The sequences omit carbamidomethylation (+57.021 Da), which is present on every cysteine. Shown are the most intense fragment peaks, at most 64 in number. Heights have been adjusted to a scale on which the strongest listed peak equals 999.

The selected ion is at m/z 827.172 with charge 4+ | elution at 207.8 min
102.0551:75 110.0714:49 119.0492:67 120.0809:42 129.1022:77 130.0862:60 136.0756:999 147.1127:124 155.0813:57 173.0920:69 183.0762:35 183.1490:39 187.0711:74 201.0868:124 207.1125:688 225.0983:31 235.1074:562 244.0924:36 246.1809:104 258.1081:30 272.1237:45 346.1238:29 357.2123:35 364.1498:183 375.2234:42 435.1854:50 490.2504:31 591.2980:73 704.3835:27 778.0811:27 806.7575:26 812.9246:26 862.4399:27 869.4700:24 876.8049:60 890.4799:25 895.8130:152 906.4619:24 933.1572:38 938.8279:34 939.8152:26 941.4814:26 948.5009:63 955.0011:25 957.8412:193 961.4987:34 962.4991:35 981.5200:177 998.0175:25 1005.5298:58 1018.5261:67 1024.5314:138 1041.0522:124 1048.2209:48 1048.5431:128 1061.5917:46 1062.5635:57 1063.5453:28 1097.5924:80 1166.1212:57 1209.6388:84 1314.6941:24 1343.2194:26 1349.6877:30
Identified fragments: 147.1127 y_1 +K, 246.1809 y_2 +V, 375.2234 y_3 +E, 490.2504 y_4 +D, 591.2980 y_5 +T, 704.3835 y_6 +I, 948.5009 y_8 +PF, 1061.5917 y_9 +L, 955.0011 y_16^2, 1005.5298 y_17^2 +T, 1041.0522 y_18^2 +A, 1097.5924 y_19^2 +L, 1166.1212 y_20^2 +H, 1209.6388 y_21^2 +S, 806.7575 y_21^3, 1314.6941 y_23^2 +PI, 876.8049 y_23^3, 1343.2194 y_24^2 +G, 895.8130 y_24^3, 938.8279 y_25^3 +E, 957.8412 y_26^3 +G, 981.5200 y_27^3 +A, 1024.5314 y_28^3 +E, 235.1074 b_2 +YA, 364.1498 b_3 +E, 435.1854 b_4 +A, 129.1022 y_1-H2O, 130.0862 y_1-NH3, 357.2123 y_3-H2O, 1349.6877 b_25-NH3^2, 207.1125 a_2, 155.0813 internal GP, 173.0920 internal AT, 183.0762 internal AE-H2O, 187.0711 internal GE, 201.0868 internal AE, 225.0983 internal SH, 244.0924 internal GEG, 258.1081 internal EAG, 272.1237 internal AEA, 346.1238 internal TDE, 102.0551 imm. E, 110.0714 imm. H, 120.0809 imm. F, 136.0756 imm. Y
ID: YAEAGEGPISHLATTALQRYDLPFITDEVK
Reliability: high, 99%
Chemical formula: C149H229N37O48 | Protein match: Microsomal triglyceride transfer protein large subunit (MTTP, P55157) | Species: Homo sapiens

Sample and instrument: Source species: Homo sapiens. Experimental condition: method: Q Exactive, LC-MS/MS. The sample was digested using trypsin. Fragmentation mode: HCD.